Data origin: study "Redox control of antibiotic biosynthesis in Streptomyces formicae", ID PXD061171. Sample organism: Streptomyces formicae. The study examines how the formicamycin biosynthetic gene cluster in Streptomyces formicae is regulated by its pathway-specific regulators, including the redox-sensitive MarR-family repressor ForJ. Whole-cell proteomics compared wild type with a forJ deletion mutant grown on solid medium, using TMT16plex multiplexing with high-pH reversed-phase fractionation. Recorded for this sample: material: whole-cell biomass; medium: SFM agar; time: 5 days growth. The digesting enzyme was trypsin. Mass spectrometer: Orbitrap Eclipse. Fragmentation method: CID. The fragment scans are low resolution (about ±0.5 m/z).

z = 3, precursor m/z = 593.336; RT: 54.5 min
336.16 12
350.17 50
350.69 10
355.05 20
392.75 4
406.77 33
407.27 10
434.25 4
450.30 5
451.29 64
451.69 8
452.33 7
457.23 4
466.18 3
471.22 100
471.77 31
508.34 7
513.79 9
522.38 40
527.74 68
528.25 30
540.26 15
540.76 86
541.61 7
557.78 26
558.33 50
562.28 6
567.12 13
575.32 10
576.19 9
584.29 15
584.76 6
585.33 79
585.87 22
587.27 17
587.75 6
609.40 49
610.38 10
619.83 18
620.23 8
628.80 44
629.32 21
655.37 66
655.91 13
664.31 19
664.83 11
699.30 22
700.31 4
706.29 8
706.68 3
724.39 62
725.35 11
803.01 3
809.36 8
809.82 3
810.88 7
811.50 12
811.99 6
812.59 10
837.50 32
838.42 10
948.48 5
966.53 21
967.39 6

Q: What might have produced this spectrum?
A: [+304.2071]-EAGHIELDSAK[+304.2071] (confident, 99%)

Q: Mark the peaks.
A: 451.29 -> y1; 522.38 -> y2; 609.40 -> y3; 724.39 -> y4; 837.50 -> y5; 966.53 -> y6; 540.76 -> y7^2; 562.28 -> b3; 699.30 -> b4; 350.17 -> b4^2; 406.77 -> b5^2; 471.22 -> b6^2; 527.74 -> b7^2; 585.33 -> b8^2; 628.80 -> b9^2; 948.48 -> y6-H2O; 619.83 -> b9-H2O^2; 655.37 -> b10-H2O^2; 610.38 -> y3+i; 700.31 -> b4+i; 725.35 -> y4+i; 838.42 -> y5+i; 967.39 -> y6+i